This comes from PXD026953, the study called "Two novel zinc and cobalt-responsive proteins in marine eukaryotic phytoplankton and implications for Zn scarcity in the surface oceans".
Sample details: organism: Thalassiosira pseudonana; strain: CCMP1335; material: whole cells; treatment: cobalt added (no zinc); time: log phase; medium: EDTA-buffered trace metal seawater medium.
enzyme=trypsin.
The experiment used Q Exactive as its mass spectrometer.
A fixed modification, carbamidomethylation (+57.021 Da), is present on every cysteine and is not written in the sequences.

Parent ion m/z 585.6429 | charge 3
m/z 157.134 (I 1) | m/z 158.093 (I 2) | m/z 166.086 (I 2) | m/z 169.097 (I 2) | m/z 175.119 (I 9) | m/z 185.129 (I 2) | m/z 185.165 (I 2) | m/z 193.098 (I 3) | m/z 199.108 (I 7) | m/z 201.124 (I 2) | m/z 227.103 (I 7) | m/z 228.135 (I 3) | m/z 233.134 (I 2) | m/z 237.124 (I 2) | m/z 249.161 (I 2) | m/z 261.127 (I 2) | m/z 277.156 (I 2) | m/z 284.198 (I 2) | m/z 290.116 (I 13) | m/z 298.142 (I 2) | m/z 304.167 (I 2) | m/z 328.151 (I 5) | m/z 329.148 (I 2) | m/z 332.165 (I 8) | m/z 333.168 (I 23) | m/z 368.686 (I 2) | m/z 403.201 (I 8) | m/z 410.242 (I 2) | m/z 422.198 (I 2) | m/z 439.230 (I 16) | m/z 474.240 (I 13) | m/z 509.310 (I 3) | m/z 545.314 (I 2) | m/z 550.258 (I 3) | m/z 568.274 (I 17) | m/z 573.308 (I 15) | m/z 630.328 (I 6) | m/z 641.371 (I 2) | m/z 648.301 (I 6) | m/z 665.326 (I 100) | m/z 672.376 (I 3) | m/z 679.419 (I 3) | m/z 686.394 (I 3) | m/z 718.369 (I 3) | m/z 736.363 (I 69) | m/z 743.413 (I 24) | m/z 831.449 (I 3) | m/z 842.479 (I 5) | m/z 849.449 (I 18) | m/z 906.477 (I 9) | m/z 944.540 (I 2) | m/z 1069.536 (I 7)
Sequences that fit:
- GKTQSYAIFVVRDDR (55%)
Measured neutral mass: 1753.907 Da
Explained peaks:
m/z 157.134 (I 1) int(AI-CO) | m/z 158.093 (I 2) y1-NH3 | m/z 166.086 (I 2) unknown | m/z 169.097 (I 2) b2-NH3 | m/z 175.119 (I 9) y1 | m/z 185.129 (I 2) int(AI) | m/z 185.165 (I 2) unknown | m/z 193.098 (I 3) unknown | m/z 199.108 (I 7) unknown | m/z 201.124 (I 2) unknown | m/z 227.103 (I 7) unknown | m/z 228.135 (I 3) unknown | m/z 233.134 (I 2) unknown | m/z 237.124 (I 2) unknown | m/z 249.161 (I 2) unknown | m/z 261.127 (I 2) unknown | m/z 277.156 (I 2) unknown | m/z 284.198 (I 2) unknown | m/z 290.116 (I 13) unknown | m/z 298.142 (I 2) unknown | m/z 304.167 (I 2) unknown | m/z 328.151 (I 5) unknown | m/z 329.148 (I 2) unknown | m/z 332.165 (I 8) unknown | m/z 333.168 (I 23) b6++ | m/z 368.686 (I 2) b7++ | m/z 403.201 (I 8) unknown | m/z 410.242 (I 2) unknown | m/z 422.198 (I 2) unknown | m/z 439.230 (I 16) unknown | m/z 474.240 (I 13) unknown | m/z 509.310 (I 3) unknown | m/z 545.314 (I 2) unknown | m/z 550.258 (I 3) unknown | m/z 568.274 (I 17) unknown | m/z 573.308 (I 15) unknown | m/z 630.328 (I 6) unknown | m/z 641.371 (I 2) unknown | m/z 648.301 (I 6) b6-NH3 | m/z 665.326 (I 100) b6 | m/z 672.376 (I 3) unknown | m/z 679.419 (I 3) unknown | m/z 686.394 (I 3) unknown | m/z 718.369 (I 3) unknown | m/z 736.363 (I 69) b7 | m/z 743.413 (I 24) unknown | m/z 831.449 (I 3) unknown | m/z 842.479 (I 5) unknown | m/z 849.449 (I 18) b8 | m/z 906.477 (I 9) y7 | m/z 944.540 (I 2) unknown | m/z 1069.536 (I 7) unknown